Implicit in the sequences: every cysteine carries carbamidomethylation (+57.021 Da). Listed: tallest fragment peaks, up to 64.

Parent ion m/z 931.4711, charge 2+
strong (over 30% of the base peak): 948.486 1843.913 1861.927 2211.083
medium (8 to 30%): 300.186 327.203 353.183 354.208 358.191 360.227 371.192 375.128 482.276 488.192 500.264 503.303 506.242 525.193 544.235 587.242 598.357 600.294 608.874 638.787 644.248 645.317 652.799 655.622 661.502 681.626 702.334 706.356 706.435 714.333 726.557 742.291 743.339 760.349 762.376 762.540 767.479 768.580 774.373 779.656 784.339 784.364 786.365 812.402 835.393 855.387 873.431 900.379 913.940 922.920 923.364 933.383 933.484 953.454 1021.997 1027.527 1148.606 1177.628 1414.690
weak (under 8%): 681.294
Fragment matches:
- y4, 506.24
- y6 +SI, 706.36
- y7 +E, 835.39
- y8 +L, 948.49
- y10 +SI, 1148.61
- b3 +QLE, 371.19
- b5 +TQ, 600.29
- b6 +N, 714.33
- b9 +SIL, 1027.53
- b3-H2O, 353.18
- b7-NH3, 784.34
- precursor, 1861.93
Putative peptide: QLETQNSILESIETEK - 90%
Modifications: none
Formula: C78H132N20O32
Precursor error: -2.1 ppm
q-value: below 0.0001
Precursor neutral mass: 1860.928 Da
Order taken from the database: Q1-E3, T4-Q5, S7-I8, S11-I12, E13-K16

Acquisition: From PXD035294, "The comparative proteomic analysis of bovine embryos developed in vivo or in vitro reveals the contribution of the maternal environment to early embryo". The sample was taken from Bos taurus. The study compares the proteome of bovine embryos developed in vivo (recovered from superovulated, inseminated donors) with embryos produced in vitro, to assess the maternal contribution to early development. Pools of 4 grade-1 embryos at five stages (4-6 cell, 8-12 cell, morula, compact morula, blastocyst) were analysed by label-free quantitative nanoLC-MS/MS, with 3-4 pools per origin and stage. Recorded for this sample: material: pool of 4 embryos; time: 4-6 cell stage. Proteins were cut into peptides with trypsin. Spectra were acquired on timsTOF.